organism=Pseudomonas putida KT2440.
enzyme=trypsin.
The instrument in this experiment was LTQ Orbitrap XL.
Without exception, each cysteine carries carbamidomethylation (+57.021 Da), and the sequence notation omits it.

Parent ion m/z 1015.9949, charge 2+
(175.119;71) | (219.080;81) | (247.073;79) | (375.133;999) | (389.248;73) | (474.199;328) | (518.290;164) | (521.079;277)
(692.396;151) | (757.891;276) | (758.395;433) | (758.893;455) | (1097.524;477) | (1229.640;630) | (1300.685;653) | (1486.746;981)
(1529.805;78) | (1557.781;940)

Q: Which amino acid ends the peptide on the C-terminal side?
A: Arginine, R.

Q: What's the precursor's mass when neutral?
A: That works out to 2029.975 Da: (m/z − 1.00728) × 2.

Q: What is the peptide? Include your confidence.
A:
1) DMQVAGEAGNGEQLLETLR	0.99

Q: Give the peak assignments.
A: 175.12 -> y1, 219.08 -> a2, 247.07 -> b2, 375.13 -> b3, 389.25 -> y3, 474.20 -> b4, 518.29 -> y4, 1229.64 -> y11, 1300.69 -> y12, 1486.75 -> y14, 1557.78 -> y15

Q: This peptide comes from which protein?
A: DNA-binding response regulator UhpA (uhpA, Q88QS8), residues 26 to 44.

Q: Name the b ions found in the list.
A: b2, b3 and b4.

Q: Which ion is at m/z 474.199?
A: What appears at m/z 474.199 is b4, namely the first 4 residues (DMQV), charge 1+.

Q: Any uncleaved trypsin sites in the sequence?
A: No, none.